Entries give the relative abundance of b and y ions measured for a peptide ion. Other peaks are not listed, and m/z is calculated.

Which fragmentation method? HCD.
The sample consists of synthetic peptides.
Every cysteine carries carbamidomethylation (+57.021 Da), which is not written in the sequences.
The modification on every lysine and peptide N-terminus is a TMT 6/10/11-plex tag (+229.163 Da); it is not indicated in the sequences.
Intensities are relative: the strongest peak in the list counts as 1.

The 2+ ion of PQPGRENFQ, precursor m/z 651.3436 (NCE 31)
147.076; 0.34 (y1)
294.145; 0.21 (y2)
383.232; 0.14 (b5^2)
447.753; 0.18 (b6^2)
455.282; 1.00 (b2)
504.775; 0.32 (b7^2)
537.230; 0.06 (y4)
578.309; 0.50 (b8^2)
609.356; 0.07 (b4)
750.353; 0.03 (y6)
765.457; 0.03 (b5)
847.406; 0.57 (y7)
894.500; 0.03 (b6)
975.464; 0.07 (y8)
1155.611; 0.07 (b8)

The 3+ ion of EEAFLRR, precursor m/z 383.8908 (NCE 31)
175.119; 0.64 (y1)
222.656; 0.11 (y3^2)
296.190; 0.07 (y4^2)
331.220; 0.19 (y2)
331.708; 0.48 (y5^2)
359.213; 0.50 (b1)
396.230; 0.23 (y6^2)
488.255; 1.00 (b2)
559.292; 0.91 (b3)
706.361; 0.24 (b4)

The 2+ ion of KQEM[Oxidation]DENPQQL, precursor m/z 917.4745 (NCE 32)
132.102; 0.01 (y1)
260.160; 0.30 (y2)
388.219; 0.05 (y3)
485.272; 0.95 (y4)
553.799; 0.49 (b5^2)
587.428; 0.13 (b1)
599.315; 0.09 (y5)
618.321; 0.18 (b6^2)
675.342; 1.00 (b7^2)
715.487; 0.06 (b2)
723.869; 0.23 (b8^2)
728.357; 0.02 (y6)
787.898; 0.81 (b9^2)
844.529; 0.09 (b3)
851.927; 0.59 (b10^2)
991.565; 0.02 (b4)
1106.592; 0.10 (b5)
1235.634; 0.09 (b6)
1349.677; 0.41 (b7)
1574.788; 0.02 (b9)

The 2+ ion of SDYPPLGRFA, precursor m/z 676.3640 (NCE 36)
237.123; 0.11 (y2)
317.202; 0.08 (b1)
379.221; 0.01 (y7^2)
393.224; 0.02 (y3)
432.229; 1.00 (b2)
450.246; 0.04 (y4)
558.306; 0.24 (b8^2)
563.330; 0.02 (y5)
595.292; 0.54 (b3)
631.840; 0.02 (b9^2)
660.383; 0.07 (y6)
692.345; 0.09 (b4)
757.436; 0.30 (y7)
789.398; 0.02 (b5)
902.482; 0.08 (b6)
920.499; 0.51 (y8)
959.504; 0.04 (b7)
1035.526; 0.05 (y9)

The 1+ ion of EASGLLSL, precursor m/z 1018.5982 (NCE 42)
219.134; 0.04 (y2)
359.213; 0.97 (b1)
430.250; 0.44 (b2)
517.282; 0.50 (b3)
574.303; 1.00 (b4)
687.387; 0.23 (b5)
800.472; 0.04 (b6)
887.504; 0.01 (b7)

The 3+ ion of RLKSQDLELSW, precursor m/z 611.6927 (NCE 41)
193.639; 0.02 (b1^2)
205.097; 0.44 (y1)
292.129; 0.33 (y2)
386.271; 0.05 (b1)
428.810; 0.02 (b3^2)
472.326; 0.03 (b4^2)
499.355; 0.01 (b2)
536.356; 0.06 (b5^2)
593.869; 1.00 (b6^2)
650.411; 0.19 (b7^2)
714.932; 0.49 (b8^2)
771.474; 0.04 (b9^2)
1186.731; 0.01 (b6)

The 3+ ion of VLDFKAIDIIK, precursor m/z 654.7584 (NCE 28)
329.239; 0.11 (b1)
376.276; 0.09 (y1)
442.323; 0.03 (b2)
489.360; 0.09 (y2)
531.342; 0.09 (b5^2)
557.350; 0.39 (b3)
566.860; 0.09 (b6^2)
602.444; 0.43 (y3)
623.402; 0.34 (b7^2)
629.929; 0.04 (y7^2)
680.916; 1.00 (b8^2)
703.463; 0.80 (y8^2)
717.471; 0.13 (y4)
737.458; 0.11 (b9^2)
760.976; 0.04 (y9^2)
794.000; 0.08 (b10^2)
817.518; 0.11 (y10^2)
830.555; 0.05 (y5)

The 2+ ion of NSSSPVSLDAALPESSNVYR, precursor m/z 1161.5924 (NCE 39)
175.119; 0.40 (y1)
338.182; 0.13 (y2)
344.213; 0.61 (b1)
431.245; 0.56 (b2)
437.251; 0.11 (y3)
518.277; 0.76 (b3)
551.294; 0.07 (y4)
605.309; 1.00 (b4)
638.326; 0.11 (y5)
702.362; 0.04 (b5)
725.358; 0.56 (y6)
801.430; 0.40 (b6)
854.400; 0.05 (y7)
888.462; 0.26 (b7)
951.453; 0.72 (y8)
1001.547; 0.11 (b8)
1064.537; 0.16 (y9)
1116.573; 0.43 (b9)
1135.574; 0.14 (y10)
1187.611; 0.17 (b10)
1206.611; 0.90 (y11)
1258.648; 0.28 (b11)
1321.638; 0.13 (y12)
1371.732; 0.12 (b12)
1434.722; 0.06 (y13)
1521.754; 0.14 (y14)
1620.823; 0.04 (y15)
1717.875; 0.11 (y16)

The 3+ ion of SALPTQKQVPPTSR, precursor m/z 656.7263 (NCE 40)
175.119; 0.54 (y1)
262.151; 0.09 (y2)
317.202; 0.29 (b1)
363.199; 0.03 (y3)
388.239; 0.70 (b2)
460.251; 0.13 (y4)
501.323; 0.77 (b3)
557.304; 1.00 (y5)
571.348; 0.06 (y8^2)
592.874; 0.34 (b7^2)
598.376; 0.02 (b4)
635.377; 0.11 (y9^2)
656.373; 0.48 (y6)
656.903; 0.72 (b8^2)
685.901; 0.06 (y10^2)
699.424; 0.07 (b5)
706.437; 0.29 (b9^2)
734.428; 0.42 (y11^2)
784.431; 0.14 (y7)
790.970; 0.07 (y12^2)
826.488; 0.08 (y13^2)
827.482; 0.09 (b6)
897.530; 0.10 (b13^2)
1141.689; 0.07 (y8)
1269.748; 0.03 (y9)
1370.795; 0.04 (y10)
1467.848; 0.15 (y11)

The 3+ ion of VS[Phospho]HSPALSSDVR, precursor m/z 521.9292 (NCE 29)
175.119; 0.20 (y1)
274.187; 1.00 (y2)
317.152; 0.14 (b3^2)
329.239; 0.04 (b1)
360.668; 0.18 (b4^2)
374.203; 0.03 (y7^2)
389.214; 0.02 (y3)
409.194; 0.04 (b5^2)
422.730; 0.64 (y8^2)
444.713; 0.31 (b6^2)
466.246; 0.15 (y9^2)
476.246; 0.09 (y4)
496.237; 0.02 (b2)
563.278; 0.42 (y5)
633.296; 0.03 (b3)
645.800; 0.06 (b10^2)
676.362; 0.33 (y6)
720.328; 0.06 (b4)
747.400; 0.20 (y7)
844.452; 0.35 (y8)

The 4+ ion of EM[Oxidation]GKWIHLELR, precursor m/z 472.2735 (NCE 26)
175.119; 0.14 (y1)
288.203; 0.36 (y2)
334.198; 0.64 (y5^2)
390.740; 0.14 (y6^2)
417.246; 0.43 (y3)
452.921; 0.64 (b7^3)
460.767; 0.93 (b4^2)
490.616; 0.14 (b8^3)
530.330; 1.00 (y4)
533.630; 0.29 (b9^3)
553.807; 0.79 (b5^2)
610.349; 1.00 (b6^2)
667.389; 0.93 (y5)
678.879; 0.14 (b7^2)
780.473; 0.07 (y6)

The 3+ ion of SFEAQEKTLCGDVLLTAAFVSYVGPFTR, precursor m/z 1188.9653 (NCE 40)
175.119; 0.19 (y1)
276.167; 0.03 (y2)
317.202; 0.21 (b1)
464.271; 0.09 (b2)
520.288; 0.06 (y4)
577.309; 0.16 (y5)
593.313; 0.24 (b3)
639.858; 0.14 (b7^2)
664.350; 0.11 (b4)
676.378; 0.17 (y6)
690.382; 0.18 (b8^2)
746.924; 0.09 (b9^2)
792.409; 0.11 (b5)
826.940; 0.07 (b10^2)
839.441; 0.08 (y7)
912.964; 1.00 (b12^2)
921.452; 0.15 (b6)
926.473; 0.13 (y8)
962.498; 0.27 (b13^2)
1019.040; 0.20 (b14^2)
1025.542; 0.14 (y9)
1075.582; 0.09 (b15^2)
1161.624; 0.04 (b17^2)
1172.610; 0.19 (y10)
1243.647; 0.19 (y11)
1314.684; 0.18 (y12)
1415.732; 0.19 (y13)
1528.816; 0.11 (y14)
1641.900; 0.07 (y15)
1740.968; 0.04 (y16)

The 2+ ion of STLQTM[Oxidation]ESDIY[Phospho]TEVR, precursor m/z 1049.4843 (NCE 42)
175.119; 1.00 (y1)
274.187; 0.89 (y2)
317.202; 0.65 (b1)
403.230; 0.21 (y3)
418.250; 0.89 (b2)
504.278; 0.14 (y4)
531.334; 0.81 (b3)
659.393; 0.59 (b4)
747.307; 0.11 (y5)
760.440; 0.30 (b5)
860.391; 0.62 (y6)
907.476; 0.06 (b6)
975.418; 0.13 (y7)
1062.450; 0.17 (y8)

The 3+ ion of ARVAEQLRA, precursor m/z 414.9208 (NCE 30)
229.158; 0.67 (b2^2)
378.732; 0.67 (b5^2)
442.761; 1.00 (b6^2)
487.299; 0.67 (y4)
499.303; 0.33 (b7^2)
616.341; 0.67 (y5)